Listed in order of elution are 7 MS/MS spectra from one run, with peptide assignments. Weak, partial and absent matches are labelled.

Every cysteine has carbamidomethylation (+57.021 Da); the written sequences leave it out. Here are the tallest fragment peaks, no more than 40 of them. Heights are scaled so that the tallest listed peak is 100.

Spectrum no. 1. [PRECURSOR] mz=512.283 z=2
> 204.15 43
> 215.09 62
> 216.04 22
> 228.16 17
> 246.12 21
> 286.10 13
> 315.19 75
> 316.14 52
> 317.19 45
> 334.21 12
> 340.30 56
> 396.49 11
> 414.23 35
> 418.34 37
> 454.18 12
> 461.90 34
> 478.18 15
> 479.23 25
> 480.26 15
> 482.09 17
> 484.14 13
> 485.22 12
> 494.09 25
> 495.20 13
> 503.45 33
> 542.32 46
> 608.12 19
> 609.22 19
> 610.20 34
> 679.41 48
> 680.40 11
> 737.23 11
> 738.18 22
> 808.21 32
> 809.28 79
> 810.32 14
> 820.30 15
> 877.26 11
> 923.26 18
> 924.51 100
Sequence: TSGVHGAPLGK, 99%
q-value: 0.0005 | From protein: Transketolase (tkt, P45694) | Residues: 258-268 | Peptide ends: one end was not made by the enzyme
Labelled peaks:
204.15 → y2
228.16 → b3-18
246.12 → b3
340.30 → y7^2
414.23 → y4
418.34 → y9^2
454.18 → a5
461.90 → y10^2
482.09 → b5
503.45 → precursor-18^2
542.32 → y6
610.20 → b7
679.41 → y7
680.40 → y7 isotope
820.30 → b9

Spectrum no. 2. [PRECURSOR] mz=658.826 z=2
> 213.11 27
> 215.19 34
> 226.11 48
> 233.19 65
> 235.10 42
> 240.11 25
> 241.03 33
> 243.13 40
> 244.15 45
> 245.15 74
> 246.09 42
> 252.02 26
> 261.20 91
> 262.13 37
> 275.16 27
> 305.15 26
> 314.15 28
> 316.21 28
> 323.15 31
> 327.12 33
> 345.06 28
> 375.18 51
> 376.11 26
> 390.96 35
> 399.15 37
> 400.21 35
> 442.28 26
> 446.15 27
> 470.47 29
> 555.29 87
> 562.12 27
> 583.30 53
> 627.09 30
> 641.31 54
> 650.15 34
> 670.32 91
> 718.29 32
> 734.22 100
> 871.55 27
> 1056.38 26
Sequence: LFNAHPTGSMNK, 60%
Labelled peaks:
233.19 → a2
243.13 → y2-18 or b2-18
261.20 → y2 or b2
375.18 → b3
446.15 → b4
555.29 → a5
583.30 → b5
650.15 → precursor-18^2
734.22 → y7
871.55 → y8
1056.38 → y10 or b10

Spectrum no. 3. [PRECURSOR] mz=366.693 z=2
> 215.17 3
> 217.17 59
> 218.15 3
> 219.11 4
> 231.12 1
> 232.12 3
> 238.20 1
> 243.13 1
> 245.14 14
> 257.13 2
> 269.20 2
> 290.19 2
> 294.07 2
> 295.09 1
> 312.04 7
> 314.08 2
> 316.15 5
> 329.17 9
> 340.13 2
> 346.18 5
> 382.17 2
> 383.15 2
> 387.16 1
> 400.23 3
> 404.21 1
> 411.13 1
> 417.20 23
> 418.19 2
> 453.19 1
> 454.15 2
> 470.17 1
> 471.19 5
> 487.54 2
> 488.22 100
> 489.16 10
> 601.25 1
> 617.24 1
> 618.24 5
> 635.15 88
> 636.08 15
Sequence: PFAANGR, 99%
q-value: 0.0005 | From protein: Dihydrolipoyl dehydrogenase (pdhD, P21880) | Residues: 382-388 | Peptide ends: one end was not made by the enzyme
Labelled peaks:
215.17 → y2-17
217.17 → a2
232.12 → y2
245.14 → b2
316.15 → b3
329.17 → y3-17
346.18 → y3
400.23 → y4-17
417.20 → y4
418.19 → y4 isotope
471.19 → y5-17
488.22 → y5
489.16 → y5 isotope
618.24 → y6-17
635.15 → y6
636.08 → y6 isotope

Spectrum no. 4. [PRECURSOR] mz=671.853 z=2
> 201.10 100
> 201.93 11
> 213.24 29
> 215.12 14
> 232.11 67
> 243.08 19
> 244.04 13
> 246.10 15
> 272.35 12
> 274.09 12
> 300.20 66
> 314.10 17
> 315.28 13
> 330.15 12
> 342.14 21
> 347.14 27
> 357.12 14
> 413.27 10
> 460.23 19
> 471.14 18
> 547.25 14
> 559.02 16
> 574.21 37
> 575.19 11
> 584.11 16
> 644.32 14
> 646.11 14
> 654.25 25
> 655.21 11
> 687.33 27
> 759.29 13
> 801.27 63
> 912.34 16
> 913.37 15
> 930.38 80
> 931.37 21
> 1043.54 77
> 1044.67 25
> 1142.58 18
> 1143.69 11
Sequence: AEVLENLNLN(+0.98)GR, 99%
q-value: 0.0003 | From protein: Sulfite reductase [NADPH] flavoprotein alpha-component (cysJ, O32214) | Residues: 240-251
Labelled peaks:
201.10 → b2
215.12 → y2-17
232.11 → y2
300.20 → b3
330.15 → y3-17
347.14 → y3
413.27 → b4
460.23 → y4
574.21 → y5
575.19 → y5 isotope
687.33 → y6
801.27 → y7
930.38 → y8
931.37 → y8 isotope
1043.54 → y9
1044.67 → y9 isotope
1142.58 → y10
1143.69 → y10 isotope

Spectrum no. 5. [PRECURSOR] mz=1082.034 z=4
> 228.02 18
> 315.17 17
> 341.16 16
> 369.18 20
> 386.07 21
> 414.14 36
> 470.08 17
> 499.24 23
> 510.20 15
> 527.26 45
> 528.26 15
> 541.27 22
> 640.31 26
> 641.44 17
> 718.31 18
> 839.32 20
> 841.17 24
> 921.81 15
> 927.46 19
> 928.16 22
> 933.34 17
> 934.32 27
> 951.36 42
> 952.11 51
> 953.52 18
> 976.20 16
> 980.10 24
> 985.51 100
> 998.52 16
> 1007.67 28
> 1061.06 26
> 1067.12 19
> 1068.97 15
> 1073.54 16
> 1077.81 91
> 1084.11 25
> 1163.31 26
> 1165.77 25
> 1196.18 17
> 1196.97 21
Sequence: KGEVIIVVDDEDRENEGDFVALAEHATPEVINFMATHGR as its M+2 isotope, 80%; KGEVIIVVDDEDREN(+0.98)EGDFVALAEHATPEVINFMATHGR as its M+1 isotope, 10%
From protein: Riboflavin biosynthesis protein RibBA (ribBA, P17620) | Residues: 14-52
Labelled peaks (first sequence):
315.17 → b3
369.18 → y3
414.14 → b4
470.08 → y4
499.24 → a5
510.20 → b5-17
527.26 → b5
528.26 → b5 isotope
541.27 → y5
640.31 → b6
927.46 → b25^3
933.34 → y8
951.36 → b26^3
953.52 → b9
1073.54 → y20-18^2
1165.77 → b21^2

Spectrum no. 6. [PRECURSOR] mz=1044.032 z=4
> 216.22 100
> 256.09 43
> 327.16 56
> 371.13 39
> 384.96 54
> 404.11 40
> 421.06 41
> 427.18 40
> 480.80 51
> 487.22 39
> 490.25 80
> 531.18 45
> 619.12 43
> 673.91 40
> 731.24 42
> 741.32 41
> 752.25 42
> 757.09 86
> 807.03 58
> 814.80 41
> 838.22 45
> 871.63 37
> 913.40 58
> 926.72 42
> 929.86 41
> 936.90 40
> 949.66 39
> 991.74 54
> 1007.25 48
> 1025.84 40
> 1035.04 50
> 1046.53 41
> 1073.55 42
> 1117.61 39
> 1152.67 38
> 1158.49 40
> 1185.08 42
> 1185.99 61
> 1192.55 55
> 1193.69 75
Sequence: SQSSNDTFPTAMHVAAVLAVYEQLVPALDQLRN(+0.98)TLDEK, 35%; SQSSNDTFPTAMHVAAVLAVYEQLVPALDQLRNTLDEK as its M+1 isotope, 15%; SQSSNDTFPTAMHVAAVLAVYEQLVPALDQ(+0.98)LRNTLDEK, 5%
Labelled peaks (first sequence):
216.22 → b2
619.12 → b6
1117.61 → y9
1158.49 → y20^2
1185.99 → y32^3

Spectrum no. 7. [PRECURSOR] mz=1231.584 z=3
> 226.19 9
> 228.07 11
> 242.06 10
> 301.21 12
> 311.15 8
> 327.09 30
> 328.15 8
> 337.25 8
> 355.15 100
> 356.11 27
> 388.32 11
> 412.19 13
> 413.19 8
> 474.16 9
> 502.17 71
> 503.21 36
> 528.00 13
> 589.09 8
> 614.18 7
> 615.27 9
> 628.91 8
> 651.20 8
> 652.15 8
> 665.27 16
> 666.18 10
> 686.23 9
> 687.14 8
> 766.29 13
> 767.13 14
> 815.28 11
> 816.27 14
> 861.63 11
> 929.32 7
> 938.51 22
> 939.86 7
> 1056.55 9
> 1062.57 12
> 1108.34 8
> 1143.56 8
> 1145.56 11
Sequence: SN(-17.03)GLFYTPDAEDPQFTDVVEIDLSQIEANLSGPK, 35%
Labelled peaks:
226.19 → y2-18
242.06 → b3
301.21 → y3
327.09 → a4
355.15 → b4
356.11 → b4 isotope
388.32 → y4
474.16 → a5
502.17 → b5
615.27 → y6
628.91 → y12^2
665.27 → b6
686.23 → y7 or y13^2
766.29 → b7
815.28 → y8
1056.55 → y10
1143.56 → y11

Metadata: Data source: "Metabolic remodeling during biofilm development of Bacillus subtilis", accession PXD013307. The sample comes from Bacillus subtilis subsp. subtilis NCIB 3610 = ATCC 6051 = DSM 10. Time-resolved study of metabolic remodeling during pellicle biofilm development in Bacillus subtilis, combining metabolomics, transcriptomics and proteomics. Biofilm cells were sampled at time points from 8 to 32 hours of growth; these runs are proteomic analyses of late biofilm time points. Conditions of this sample: strain: NCIB 3610; material: pellicle biofilm cells; time: 32 h. enzyme=trypsin. MS2 fragmentation method: HCD. Fragment tolerance: 0.5 m/z.